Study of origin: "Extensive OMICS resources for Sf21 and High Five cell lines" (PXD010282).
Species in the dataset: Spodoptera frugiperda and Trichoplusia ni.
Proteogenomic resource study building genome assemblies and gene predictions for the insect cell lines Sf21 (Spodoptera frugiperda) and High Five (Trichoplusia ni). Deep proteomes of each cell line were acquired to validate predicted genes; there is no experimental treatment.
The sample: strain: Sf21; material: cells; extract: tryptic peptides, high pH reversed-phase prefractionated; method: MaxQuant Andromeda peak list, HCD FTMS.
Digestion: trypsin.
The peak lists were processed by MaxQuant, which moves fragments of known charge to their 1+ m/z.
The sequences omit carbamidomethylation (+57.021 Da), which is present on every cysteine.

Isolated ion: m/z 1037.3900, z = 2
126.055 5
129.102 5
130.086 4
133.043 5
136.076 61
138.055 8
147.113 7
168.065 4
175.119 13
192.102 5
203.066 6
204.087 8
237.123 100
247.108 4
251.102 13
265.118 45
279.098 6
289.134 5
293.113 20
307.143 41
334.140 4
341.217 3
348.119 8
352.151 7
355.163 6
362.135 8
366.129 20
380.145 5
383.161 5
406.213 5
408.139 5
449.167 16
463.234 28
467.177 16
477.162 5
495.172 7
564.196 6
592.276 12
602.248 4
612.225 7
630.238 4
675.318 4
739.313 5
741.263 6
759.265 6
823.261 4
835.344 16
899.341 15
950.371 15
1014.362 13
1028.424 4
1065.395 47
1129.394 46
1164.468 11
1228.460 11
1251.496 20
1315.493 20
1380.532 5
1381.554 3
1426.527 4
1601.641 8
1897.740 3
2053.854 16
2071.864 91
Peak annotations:
* 147.113 = y(1) +K
* 307.143 = y(2) +C
* 406.213 = y(3) +V
* 463.234 = y(4) +G
* 592.276 = y(5) +E
* 739.313 = y(6) +M[+15.9949]
* 899.341 = y(7) +C
* 1014.362 = y(8) +D
* 1129.394 = y(9) +N[+0.9840]
* 1228.460 = y(10) +V
* 1315.493 = y(11) +S
* 265.118 = b(2) +TY
* 352.151 = b(3) +S
* 467.177 = b(4) +D
* 630.238 = b(5) +Y
* 129.102 = y(1)-H2O
* 130.086 = y(1)-NH3
* 289.134 = y(2)-H2O
* 835.344 = y(7)-CH4SO
* 950.371 = y(8)-CH4SO
* 1065.395 = y(9)-CH4SO
* 1164.468 = y(10)-CH4SO
* 1251.496 = y(11)-CH4SO
* 1380.532 = y(12)-CH4SO
* 1426.527 = y(12)-H2O
* 247.108 = b(2)-H2O
* 334.140 = b(3)-H2O
* 449.167 = b(4)-H2O
* 612.225 = b(5)-H2O
* 237.123 = a(2)
* 602.248 = a(5)
* 203.066 = internal-SD
* 251.102 = internal-YS
* 279.098 = internal-DY
* 293.113 = internal-YE
* 348.119 = internal-YSD-H2O
* 362.135 = internal-YES-H2O
* 366.129 = internal-YSD
* 380.145 = internal-YES
* 408.139 = internal-DYE
* 495.172 = internal-SDYE
* 133.043 = Imm-C(cam)
* 136.076 = Imm-Y
Plausible peptides:
1. TYSDYESVN[+0.9840]DCM[+15.9949]EGVCK (confidence 99%)
Modified residues: deamidation on N9 and oxidation on M12 | Chemical formula: C83H124N20O36S3 | Calculated mass: 2072.7649 Da | Mass error: +0.3 ppm | Explained intensity: 77% | Bonds covered: 15 of 16 | Precursor neutral mass: 2072.765 Da